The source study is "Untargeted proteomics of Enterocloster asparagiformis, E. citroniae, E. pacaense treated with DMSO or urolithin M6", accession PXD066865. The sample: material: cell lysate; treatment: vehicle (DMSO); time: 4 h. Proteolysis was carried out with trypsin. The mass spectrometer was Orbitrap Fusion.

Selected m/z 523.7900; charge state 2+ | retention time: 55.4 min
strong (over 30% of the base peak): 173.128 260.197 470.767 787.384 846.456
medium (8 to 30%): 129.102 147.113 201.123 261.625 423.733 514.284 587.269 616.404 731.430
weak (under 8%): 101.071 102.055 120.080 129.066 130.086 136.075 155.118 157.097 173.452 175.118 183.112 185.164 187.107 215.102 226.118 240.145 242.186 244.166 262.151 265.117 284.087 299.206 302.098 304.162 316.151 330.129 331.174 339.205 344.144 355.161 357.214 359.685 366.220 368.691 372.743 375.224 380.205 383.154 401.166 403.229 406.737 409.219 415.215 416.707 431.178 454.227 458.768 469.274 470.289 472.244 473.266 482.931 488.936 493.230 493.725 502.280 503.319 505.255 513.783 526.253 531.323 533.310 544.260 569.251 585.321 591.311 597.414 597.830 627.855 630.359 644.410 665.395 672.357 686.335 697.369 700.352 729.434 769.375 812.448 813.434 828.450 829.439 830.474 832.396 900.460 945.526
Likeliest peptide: TVDDLKDLK
Probability: 99%
Mods: none
Molecular formula: C45H79N11O17
Monoisotopic mass: 1045.5655 Da
Error: -0.1 ppm
Explained intensity: 65%
Bond coverage: 8 of 8
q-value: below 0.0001
Organism: Enterocloster citroniae
Annotation: y1-H2O = 129.10 | y1-NH3 = 130.09 | y1 = 147.11 | a2 = 173.13 | b2-H2O = 183.11 | int. VD-CO = 187.11 | b2 = 201.12 | int. VD = 215.10 | y2-H2O = 242.19 | y2 = 260.20 | b3 = 316.15 | int. VDD = 330.13 | int. DDL = 344.14 | y3-H2O = 357.21 | y6 2+ = 366.22 | y3 = 375.22 | y7-NH3 2+ = 415.22 | y7 2+ = 423.73 | b4 = 431.18 | int. DDLK = 472.24 | y8 2+ = 473.27 | y4 = 503.32 | b5-H2O = 526.25 | b5 = 544.26 | y5 = 616.40 | b6 = 672.36 | y6 = 731.43 | b7-H2O = 769.38 | b7 = 787.38 | y7-H2O = 828.45 | y7-NH3 = 829.44 | y7 = 846.46 | b8 = 900.46 | y8 = 945.53